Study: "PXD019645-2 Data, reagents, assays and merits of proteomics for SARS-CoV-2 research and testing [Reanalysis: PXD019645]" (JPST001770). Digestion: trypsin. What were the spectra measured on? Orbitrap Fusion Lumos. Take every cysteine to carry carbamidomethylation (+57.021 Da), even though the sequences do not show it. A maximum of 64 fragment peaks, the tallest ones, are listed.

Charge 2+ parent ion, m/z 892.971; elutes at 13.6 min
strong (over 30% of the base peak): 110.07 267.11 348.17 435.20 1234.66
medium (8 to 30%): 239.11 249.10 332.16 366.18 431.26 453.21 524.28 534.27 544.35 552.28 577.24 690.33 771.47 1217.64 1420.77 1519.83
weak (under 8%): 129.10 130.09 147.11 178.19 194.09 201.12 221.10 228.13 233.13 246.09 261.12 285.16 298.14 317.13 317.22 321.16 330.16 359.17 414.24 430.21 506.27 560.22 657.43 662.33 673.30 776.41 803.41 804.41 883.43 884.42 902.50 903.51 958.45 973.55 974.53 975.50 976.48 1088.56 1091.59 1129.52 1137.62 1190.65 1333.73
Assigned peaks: y1+ at 147.11, y3+ at 317.22, y4+ at 431.26, y5+ at 544.35, y6+ at 657.43, y7+ at 771.47, y8+ at 902.50, y9+ at 973.55, b2+ at 267.11, b3+ at 366.18, b4+ at 453.21, b5+ at 552.28, b8+ at 883.43, y1-H2O+ at 129.10, y1-NH3+ at 130.09, y4-NH3+ at 414.24, b2-H2O+ at 249.10, b3-H2O+ at 348.17, b4-H2O+ at 435.20, b5-H2O+ at 534.27, a2+ at 239.11, a5+ at 524.28, NL internal at 228.13, PY-CO internal at 233.13, MN internal at 246.09, PY internal at 261.12, LNG internal at 285.16, AMN internal at 317.13, PYA internal at 332.16, MNL internal at 359.17, AMNL internal at 430.21, PYAMN internal at 577.24, PYAMNL internal at 690.33, imm H at 110.07, y8+ isotope at 903.51
Sequence: HEVSVPYAMNLLNGIK
How sure: secure, 99%
Share of listed intensity explained: 71%
Bond coverage: 12 of 15
Order taken from the database: H1-E2, P6-Y7, G14-I15